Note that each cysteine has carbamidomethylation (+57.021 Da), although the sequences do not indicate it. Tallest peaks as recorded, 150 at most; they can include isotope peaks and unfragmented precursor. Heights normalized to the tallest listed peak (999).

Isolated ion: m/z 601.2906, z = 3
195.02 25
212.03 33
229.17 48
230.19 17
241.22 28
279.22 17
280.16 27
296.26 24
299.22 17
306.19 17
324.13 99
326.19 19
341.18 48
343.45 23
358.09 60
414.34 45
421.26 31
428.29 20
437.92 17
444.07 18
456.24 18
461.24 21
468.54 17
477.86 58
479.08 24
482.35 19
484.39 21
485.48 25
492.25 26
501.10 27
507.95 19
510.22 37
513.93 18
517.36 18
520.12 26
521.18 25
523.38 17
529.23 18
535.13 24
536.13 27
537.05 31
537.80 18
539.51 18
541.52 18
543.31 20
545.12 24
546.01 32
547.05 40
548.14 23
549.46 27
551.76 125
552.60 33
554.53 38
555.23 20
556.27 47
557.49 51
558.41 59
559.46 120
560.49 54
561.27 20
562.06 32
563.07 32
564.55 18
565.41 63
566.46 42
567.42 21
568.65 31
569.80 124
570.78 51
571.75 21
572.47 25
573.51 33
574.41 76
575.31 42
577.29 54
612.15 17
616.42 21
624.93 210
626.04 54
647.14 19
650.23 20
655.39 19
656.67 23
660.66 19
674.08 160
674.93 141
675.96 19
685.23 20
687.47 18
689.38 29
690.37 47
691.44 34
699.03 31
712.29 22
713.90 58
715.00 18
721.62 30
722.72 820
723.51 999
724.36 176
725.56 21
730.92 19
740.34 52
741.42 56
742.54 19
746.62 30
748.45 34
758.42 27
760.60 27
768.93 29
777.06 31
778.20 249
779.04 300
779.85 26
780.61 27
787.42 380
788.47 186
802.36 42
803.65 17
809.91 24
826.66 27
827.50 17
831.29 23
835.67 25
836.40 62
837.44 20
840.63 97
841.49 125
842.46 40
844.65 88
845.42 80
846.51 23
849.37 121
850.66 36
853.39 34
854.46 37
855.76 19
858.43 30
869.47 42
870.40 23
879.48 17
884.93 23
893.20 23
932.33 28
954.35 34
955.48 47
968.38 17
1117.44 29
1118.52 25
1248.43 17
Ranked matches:
1. NNEPVMYTYDEYK(+4.03)K(+4.03) (confidence 99%)
PTMs: a SILAC label on K13 and a SILAC label on K14; Molecular formula: C80H108[2H]8N18O27S; Share of listed intensity explained: 24%; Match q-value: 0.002; Measured neutral mass: 1800.850 Da; Stretches of unproven order: Y7-T8, D10-K14
Peak labels:
722.72,y11++
787.42,y12++
624.93,y9++
674.08,y10++
559.46,y8++
844.65,y13++
358.09,b3
229.17,b2
690.37,y5
853.39,y6
685.23,b6

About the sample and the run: The sample originates from Homo sapiens. Conditions of this sample: strain: RPE-1; material: cell lysate; extract: GFP nanotrap immunoprecipitation; silac channels: GFP (light), GFP-SNX3 (medium), GFP-SNX12 (heavy). Proteins were cut into peptides with trypsin. Mass spectrometer: LTQ Orbitrap Velos. Fragmentation method: CID. Fragment m/z values are accurate only to about 0.5.